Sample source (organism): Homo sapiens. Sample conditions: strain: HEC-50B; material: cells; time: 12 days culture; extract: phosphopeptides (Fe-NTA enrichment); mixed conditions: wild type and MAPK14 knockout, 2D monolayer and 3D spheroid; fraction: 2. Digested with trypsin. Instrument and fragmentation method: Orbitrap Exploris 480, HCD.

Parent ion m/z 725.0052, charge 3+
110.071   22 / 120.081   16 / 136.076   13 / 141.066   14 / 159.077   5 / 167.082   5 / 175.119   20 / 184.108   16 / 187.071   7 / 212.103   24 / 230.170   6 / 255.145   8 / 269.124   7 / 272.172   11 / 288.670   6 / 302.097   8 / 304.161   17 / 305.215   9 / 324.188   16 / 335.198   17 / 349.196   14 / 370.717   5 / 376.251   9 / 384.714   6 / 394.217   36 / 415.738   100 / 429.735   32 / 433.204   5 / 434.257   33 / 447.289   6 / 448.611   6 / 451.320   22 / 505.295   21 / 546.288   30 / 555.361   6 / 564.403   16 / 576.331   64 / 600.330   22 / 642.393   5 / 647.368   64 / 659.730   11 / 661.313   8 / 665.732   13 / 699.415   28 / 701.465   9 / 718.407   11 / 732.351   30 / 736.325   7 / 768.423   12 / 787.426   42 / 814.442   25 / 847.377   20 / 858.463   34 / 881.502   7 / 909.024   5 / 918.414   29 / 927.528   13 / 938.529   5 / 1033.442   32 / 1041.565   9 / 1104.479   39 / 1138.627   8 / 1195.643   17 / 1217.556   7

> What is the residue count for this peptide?
It has 18 residues.

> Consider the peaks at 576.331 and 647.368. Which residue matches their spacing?
Gap 71.037: alanine (A), residue mass 71.037.

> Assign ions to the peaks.
m/z 175.12: y1 +R
m/z 304.16: y2 +E
m/z 433.20: y3 +E
m/z 546.29: y4 +L
m/z 661.31: y5 +D
m/z 732.35: y6 +A
m/z 847.38: y7 +D
m/z 918.41: y8 +A
m/z 1033.44: y9 +D
m/z 1104.48: y10 +A
m/z 1217.56: y11 +L
m/z 376.25: b1 +[+304.2071]-A
m/z 505.30: b2 +E
m/z 576.33: b3 +A
m/z 647.37: b4 +A
m/z 718.41: b5 +A
m/z 787.43: b6-H3PO4
m/z 858.46: b7-H3PO4
m/z 159.08: int(AD-CO)
m/z 187.07: int(AD)
m/z 302.10: int(DAD)
m/z 305.22: intact tag

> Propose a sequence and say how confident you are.
[+304.2071]-AEAAAS[+79.9663]ALADADADLEER 99%

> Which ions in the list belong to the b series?
b1, b2, b3, b4 and b5.

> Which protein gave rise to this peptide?
Charged multivesicular body protein 2a (CHMP2A, O43633), residues 198 to 215.

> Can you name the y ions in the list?
y1, y2, y3, y4, y5, y6, y7, y8, y9, y10 and y11.

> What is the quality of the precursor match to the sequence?
Referenced to the computed m/z of 725.0042, the error is +1.4 ppm.